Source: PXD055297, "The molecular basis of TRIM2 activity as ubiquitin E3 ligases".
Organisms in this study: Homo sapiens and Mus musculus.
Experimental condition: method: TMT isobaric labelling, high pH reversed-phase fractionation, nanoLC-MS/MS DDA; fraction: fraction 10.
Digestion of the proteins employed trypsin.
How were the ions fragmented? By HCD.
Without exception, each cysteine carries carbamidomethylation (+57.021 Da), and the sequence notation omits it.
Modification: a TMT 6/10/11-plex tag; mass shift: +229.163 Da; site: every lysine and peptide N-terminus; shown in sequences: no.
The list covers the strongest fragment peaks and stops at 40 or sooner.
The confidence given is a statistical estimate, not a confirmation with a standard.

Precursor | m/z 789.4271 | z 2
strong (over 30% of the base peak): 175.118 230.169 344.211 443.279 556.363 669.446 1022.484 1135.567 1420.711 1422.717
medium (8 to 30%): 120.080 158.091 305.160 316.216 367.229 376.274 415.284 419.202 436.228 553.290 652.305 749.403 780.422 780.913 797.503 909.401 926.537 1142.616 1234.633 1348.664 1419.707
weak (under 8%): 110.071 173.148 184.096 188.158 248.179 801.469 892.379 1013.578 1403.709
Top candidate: NVLIQESENFR (0.99)
Mods: only the fixed ones; Formula: C66[13C]4H113N18[15N]O22; Calculated monoisotopic mass: 1576.8412 Da; Mass error: -1.0 ppm; Cleavages seen: 9 of 10; Protein match: Liprin-alpha-2 (Ppfia2, Q8BSS9); Position in protein: 495-505; Organism: Mus musculus; Residues the ladder does not order: N9-F10
Fragment matches:
Imm-F	120.080
y1-NH3	158.091
y1	175.118
cleaved tag	230.169
y2-NH3	305.160
a1	316.216
b1	344.211
a2	415.284
y3-NH3	419.202
y3	436.228
b2	443.279
b3	556.363
y5	652.305
b4	669.446
p-H2O²⁺	780.422
p-NH3²⁺	780.913
b5	797.503
y7-NH3	892.379
y7	909.401
b6	926.537
b7	1013.578
y8	1022.484
y9	1135.567
b8	1142.616
y10	1234.633